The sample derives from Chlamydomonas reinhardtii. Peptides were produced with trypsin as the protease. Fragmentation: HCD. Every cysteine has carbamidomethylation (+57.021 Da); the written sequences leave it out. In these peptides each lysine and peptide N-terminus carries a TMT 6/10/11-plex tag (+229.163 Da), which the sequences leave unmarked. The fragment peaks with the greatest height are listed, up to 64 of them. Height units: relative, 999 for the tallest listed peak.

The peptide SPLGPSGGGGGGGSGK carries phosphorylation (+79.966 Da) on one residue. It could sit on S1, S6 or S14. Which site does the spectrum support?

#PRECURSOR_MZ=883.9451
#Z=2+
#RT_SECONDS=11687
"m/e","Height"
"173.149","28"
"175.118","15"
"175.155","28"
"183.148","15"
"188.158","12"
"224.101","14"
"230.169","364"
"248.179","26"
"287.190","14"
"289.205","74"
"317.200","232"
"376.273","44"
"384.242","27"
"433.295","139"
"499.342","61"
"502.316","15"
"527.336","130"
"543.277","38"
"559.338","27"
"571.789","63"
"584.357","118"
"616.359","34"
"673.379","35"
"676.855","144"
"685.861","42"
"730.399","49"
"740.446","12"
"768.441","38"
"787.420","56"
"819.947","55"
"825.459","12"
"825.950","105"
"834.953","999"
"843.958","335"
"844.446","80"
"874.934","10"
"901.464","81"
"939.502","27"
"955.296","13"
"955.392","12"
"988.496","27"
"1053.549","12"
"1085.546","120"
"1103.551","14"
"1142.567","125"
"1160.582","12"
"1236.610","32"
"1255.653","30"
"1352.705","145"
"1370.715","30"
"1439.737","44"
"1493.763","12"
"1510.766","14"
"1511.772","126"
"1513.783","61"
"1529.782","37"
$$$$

Checked against b_6 at 768.441, b_7 at 825.459 and b_9 at 939.502: S14 fits, no fit for S6. The site that agrees with b_1 at 317.200, b_3 at 527.336 and b_4 at 584.357 is S14 and not S1. Site assignment: S14 (SPLGPSGGGGGGGS(ph)GK).

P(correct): 0.99
Ion assignments:
376.27: y_1
433.30: y_2
317.20: b_1
527.34: b_3
584.36: b_4
768.44: b_6
825.46: b_7
939.50: b_9
1053.55: b_11
502.32: y_3-H3PO4
559.34: y_4-H3PO4
616.36: y_5-H3PO4
673.38: y_6-H3PO4
730.40: y_7-H3PO4
787.42: y_8-H3PO4
844.45: y_9-H3PO4
901.46: y_10-H3PO4
988.50: y_11-H3PO4
1085.55: y_12-H3PO4
543.28: y_12-H3PO4++
1142.57: y_13-H3PO4
571.79: y_13-H3PO4++
1255.65: y_14-H3PO4
1352.71: y_15-H3PO4
676.86: y_15-H3PO4++
1236.61: b_14-H3PO4
289.21: a_1
499.34: a_3
740.45: a_6
834.95: precursor-H3PO4++
874.93: precursor-H2O++
230.17: whole tag